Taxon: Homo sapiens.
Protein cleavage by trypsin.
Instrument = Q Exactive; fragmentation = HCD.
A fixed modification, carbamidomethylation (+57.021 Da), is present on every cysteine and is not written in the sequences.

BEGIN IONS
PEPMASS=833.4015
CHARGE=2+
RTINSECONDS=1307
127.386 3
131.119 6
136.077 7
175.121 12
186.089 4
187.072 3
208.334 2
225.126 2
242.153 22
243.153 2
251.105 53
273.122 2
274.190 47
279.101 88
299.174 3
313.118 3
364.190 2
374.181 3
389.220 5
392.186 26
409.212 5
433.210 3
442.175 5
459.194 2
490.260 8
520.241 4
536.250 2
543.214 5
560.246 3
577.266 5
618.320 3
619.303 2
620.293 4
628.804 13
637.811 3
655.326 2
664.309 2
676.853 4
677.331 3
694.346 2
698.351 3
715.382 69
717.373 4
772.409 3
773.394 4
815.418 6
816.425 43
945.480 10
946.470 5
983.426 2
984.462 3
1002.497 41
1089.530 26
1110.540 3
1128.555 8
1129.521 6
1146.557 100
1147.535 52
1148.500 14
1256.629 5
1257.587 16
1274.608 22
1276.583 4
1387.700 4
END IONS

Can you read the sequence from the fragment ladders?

Precursor at m/z 833.4015 and 2+, hence neutral mass 1664.788 Da.

The y-ion series, read from the C-terminus, with a start of 19.018 (water plus a proton):
y1 175.121: +156.103 = R
y2 274.190: +99.069 = V
y3 389.220: +115.030 = D
y4 490.260: +101.040 = T
y5 618.320: +128.060 = Q
y6 715.382: +97.062 = P
y7 816.425: +101.043 = T
y8 945.480: +129.055 = E
y9 1002.497: +57.017 = G
y10 1089.530: +87.033 = S
y11 1146.557: +57.027 = G
y12 1274.608: +128.051 = Q
y13 1387.700: +113.092 = L/I
Subtract the last y ion from the whole peptide (MH+): 278.10 = maybe D + Y, or F + M, or M + M(+15.99); order not shown

Take a proton (1.007) as the start and read the b series from the N-terminus:
b2 279.101: +278.094 = maybe D + Y, or F + M, or M + M(+15.99); order not shown
b3 392.186: +113.085 = L/I
b4 520.241: +128.055 = Q
b5 577.266: +57.025 = G
b6 664.309: +87.043 = S

Partial sequence: [278.094 Da]LQGSGETPQTDVR. Any L could be I.

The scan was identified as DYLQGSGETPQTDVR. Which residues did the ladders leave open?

Gap 278.094 -> DY (278.090)
Whole peptide: calculated 1664.764 Da, measured 1664.788.

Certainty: 0.99
Explained peaks: 175.121 is y1, 274.190 is y2, 389.220 is y3, 490.260 is y4, 618.320 is y5, 715.382 is y6, 816.425 is y7, 945.480 is y8, 1002.497 is y9, 1089.530 is y10, 1146.557 is y11, 1274.608 is y12, 637.811 is y12²⁺, 1387.700 is y13, 694.346 is y13²⁺, 279.101 is b2, 392.186 is b3, 520.241 is b4, 577.266 is b5, 664.309 is b6, 698.351 is y6-NH3, 1128.555 is y11-H2O, 1129.521 is y11-NH3, 1257.587 is y12-NH3, 628.804 is y12-H2O²⁺, 374.181 is b3-H2O, 560.246 is b5-NH3, 251.105 is a2, 364.190 is a3, 186.089 is QG internal, 187.072 is GE internal, 242.153 is LQ internal, 273.122 is QGS internal, 299.174 is LQG internal, 136.077 is imm Y